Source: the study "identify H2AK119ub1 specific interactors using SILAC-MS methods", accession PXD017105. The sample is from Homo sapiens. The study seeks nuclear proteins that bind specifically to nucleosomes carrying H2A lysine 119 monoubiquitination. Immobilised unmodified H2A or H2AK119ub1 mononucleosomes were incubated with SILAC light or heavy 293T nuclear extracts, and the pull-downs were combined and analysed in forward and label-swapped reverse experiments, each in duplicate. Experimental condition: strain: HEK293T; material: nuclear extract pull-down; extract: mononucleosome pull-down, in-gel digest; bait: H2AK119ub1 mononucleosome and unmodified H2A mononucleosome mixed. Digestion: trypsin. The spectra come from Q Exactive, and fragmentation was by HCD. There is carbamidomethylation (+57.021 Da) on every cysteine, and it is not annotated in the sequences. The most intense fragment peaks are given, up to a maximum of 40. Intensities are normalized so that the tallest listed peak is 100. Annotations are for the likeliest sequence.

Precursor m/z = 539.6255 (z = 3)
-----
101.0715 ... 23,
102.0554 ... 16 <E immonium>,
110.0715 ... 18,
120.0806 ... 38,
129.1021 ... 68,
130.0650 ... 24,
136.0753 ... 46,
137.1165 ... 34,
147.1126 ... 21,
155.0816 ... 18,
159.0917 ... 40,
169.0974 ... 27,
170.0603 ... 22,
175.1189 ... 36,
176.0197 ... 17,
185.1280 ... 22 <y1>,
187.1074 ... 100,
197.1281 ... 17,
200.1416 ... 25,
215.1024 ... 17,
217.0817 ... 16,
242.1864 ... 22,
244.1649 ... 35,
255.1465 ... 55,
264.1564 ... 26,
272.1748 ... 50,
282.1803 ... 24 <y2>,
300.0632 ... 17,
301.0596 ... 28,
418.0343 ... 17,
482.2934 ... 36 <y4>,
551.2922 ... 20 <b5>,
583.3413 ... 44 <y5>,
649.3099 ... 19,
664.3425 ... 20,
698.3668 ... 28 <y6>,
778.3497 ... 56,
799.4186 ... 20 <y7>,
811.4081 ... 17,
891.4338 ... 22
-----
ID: GEK(+8)DIPGLTDTTVPR(+10)
Confidence in the match: 99%
Calculated monoisotopic mass: 1615.8536 Da
Error: +0.7 ppm
Share of listed intensity explained: 17%
Cleavages seen: 7 of 14
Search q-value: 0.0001
Protein: Small ribosomal subunit protein eS6 (RPS6, P62753)
Position in protein: 117-131
Protein's organism: Homo sapiens
Observed mass: 1615.855 Da